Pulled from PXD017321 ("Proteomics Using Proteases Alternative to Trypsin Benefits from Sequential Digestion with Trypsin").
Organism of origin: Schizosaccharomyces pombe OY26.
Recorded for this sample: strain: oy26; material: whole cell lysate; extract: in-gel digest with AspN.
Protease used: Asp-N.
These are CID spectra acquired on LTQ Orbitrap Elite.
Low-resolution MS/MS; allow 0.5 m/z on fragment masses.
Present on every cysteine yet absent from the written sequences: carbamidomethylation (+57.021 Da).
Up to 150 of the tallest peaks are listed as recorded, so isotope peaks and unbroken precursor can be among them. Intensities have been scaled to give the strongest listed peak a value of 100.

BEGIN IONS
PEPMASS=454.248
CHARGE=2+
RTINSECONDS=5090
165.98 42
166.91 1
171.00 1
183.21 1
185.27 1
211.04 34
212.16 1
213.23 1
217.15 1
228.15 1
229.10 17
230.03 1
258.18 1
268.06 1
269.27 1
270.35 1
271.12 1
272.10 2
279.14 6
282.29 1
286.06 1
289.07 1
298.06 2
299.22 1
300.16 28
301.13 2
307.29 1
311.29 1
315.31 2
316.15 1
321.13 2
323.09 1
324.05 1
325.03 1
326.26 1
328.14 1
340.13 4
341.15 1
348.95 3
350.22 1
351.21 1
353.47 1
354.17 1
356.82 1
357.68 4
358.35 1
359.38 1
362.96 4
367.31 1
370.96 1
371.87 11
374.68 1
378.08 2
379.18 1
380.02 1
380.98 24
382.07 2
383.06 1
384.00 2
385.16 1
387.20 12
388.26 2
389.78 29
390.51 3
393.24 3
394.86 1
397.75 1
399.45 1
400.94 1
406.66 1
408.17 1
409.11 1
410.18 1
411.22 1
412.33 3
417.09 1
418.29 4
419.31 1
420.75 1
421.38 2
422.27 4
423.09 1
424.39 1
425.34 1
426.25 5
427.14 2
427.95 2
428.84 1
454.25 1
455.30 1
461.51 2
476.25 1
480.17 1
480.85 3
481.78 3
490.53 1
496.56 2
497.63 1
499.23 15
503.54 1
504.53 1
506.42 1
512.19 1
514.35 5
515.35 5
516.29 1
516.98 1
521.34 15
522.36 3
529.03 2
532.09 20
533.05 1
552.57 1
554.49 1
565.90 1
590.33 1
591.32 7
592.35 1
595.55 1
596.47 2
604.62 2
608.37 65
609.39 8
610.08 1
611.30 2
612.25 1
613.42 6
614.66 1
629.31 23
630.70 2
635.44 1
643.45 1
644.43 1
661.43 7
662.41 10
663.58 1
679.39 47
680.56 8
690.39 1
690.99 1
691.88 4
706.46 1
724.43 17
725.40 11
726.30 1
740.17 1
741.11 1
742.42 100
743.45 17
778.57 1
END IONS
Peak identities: 165.98 -> y1, 211.04 -> b2-18, 229.10 -> b2, 272.10 -> a3, 279.14 -> y2, 300.16 -> b3, 371.87 -> b7^2, 387.20 -> b4, 388.26 -> b4 13C, 389.78 -> y7^2, 393.24 -> y3, 515.35 -> b5, 516.29 -> b5 13C, 521.34 -> y4, 522.36 -> y4 13C, 591.32 -> y5-17, 592.35 -> y5-17 13C, 608.37 -> y5, 609.39 -> y5 13C, 629.31 -> b6, 661.43 -> y6-18, 662.41 -> y6-17, 663.58 -> y6-17 13C, 679.39 -> y6, 680.56 -> y6 13C, 724.43 -> b7-18, 742.42 -> b7, 743.45 -> b7 13C
Sequence: [Acetyl]-SVASKNLF
Reliability: confident, 99%
Mods: acetylation on the N-terminus
Matched intensity: 69%
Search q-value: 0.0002
From protein: Ribosome-associated protein oga1 (oga1, O42914)
Taxon: Schizosaccharomyces pombe
Stretches of unproven order: none